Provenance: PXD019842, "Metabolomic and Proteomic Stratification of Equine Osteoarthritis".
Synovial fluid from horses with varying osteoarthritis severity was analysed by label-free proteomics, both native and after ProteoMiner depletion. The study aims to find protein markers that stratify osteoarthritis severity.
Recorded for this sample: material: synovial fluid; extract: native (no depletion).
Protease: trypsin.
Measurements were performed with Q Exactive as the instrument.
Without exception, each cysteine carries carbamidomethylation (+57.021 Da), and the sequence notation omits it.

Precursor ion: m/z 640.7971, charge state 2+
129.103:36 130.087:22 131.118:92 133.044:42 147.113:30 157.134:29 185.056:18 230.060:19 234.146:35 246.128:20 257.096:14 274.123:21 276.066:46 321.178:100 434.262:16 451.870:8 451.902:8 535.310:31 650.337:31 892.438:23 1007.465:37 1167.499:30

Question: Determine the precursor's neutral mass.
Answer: 1279.580 Da [(m/z − 1.00728) × 2].

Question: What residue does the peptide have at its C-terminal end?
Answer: The residue is lysine (K).

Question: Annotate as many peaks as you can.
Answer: y1-H2O (129.103), y1-NH3 (130.087), C(cam) immonium (133.044), y1 (147.113), y2 (234.146), a2 (246.128), b2 (274.123), y3 (321.178), y4 (434.262), y9 (1007.465), y10 (1167.499)

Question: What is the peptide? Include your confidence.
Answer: ICENQDSISSK, 99%

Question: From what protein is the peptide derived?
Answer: Albumin (ALB, P02768, Homo sapiens), residues 288 to 298.

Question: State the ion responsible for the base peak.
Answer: The peak at m/z 321.178 is y3: the last 3 residues (SSK), charge 1+.

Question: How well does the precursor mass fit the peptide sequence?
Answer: The calculated m/z comes out at 640.7930, for an error of +6.4 ppm.

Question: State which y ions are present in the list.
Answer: y1, y2, y3, y4, y9 and y10.